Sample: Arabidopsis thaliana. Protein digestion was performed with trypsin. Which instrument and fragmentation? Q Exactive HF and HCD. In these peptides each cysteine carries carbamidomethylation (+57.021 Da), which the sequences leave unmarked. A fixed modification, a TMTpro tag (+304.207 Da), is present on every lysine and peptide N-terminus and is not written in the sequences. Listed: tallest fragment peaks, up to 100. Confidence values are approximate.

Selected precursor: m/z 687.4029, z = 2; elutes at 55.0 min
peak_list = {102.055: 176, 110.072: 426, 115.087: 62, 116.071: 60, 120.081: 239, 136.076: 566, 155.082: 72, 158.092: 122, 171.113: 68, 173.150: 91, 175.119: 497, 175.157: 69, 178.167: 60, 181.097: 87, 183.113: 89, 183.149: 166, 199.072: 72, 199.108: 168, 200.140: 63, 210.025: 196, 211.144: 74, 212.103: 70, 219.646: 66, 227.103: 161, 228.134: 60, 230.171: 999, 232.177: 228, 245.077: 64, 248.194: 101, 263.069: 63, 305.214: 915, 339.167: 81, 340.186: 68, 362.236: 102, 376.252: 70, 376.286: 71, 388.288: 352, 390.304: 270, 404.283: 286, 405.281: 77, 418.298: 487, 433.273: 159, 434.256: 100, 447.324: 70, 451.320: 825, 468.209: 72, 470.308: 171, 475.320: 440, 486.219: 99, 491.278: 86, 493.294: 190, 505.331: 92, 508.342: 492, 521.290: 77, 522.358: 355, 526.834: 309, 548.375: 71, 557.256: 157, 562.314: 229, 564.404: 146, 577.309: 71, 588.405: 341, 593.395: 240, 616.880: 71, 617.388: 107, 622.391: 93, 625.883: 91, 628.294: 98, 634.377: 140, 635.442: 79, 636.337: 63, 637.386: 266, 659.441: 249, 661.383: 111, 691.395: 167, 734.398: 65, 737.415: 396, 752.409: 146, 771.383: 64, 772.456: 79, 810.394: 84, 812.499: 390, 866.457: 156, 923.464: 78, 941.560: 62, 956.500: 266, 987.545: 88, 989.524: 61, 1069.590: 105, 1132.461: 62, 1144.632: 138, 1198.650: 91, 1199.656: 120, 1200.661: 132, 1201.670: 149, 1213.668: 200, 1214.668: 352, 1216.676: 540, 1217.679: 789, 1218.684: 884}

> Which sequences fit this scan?
LGFDEGK
Match probability: 0.99

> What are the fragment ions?
451.320 = y1; 508.342 = y2; 637.386 = y3; 752.409 = y4; 956.500 = y6; 418.298 = b1; 475.320 = b2; 622.391 = b3; 737.415 = b4; 866.457 = b5; 734.398 = y4-H2O; 390.304 = a1; 447.324 = a2; 102.055 = imm E; 120.081 = imm F; 305.214 = cleaved tag

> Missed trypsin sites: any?
It has none.

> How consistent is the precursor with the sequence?
Error +4.7 ppm vs. calculated m/z 687.3997.

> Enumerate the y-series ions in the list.
y1, y2, y3, y4 and y6.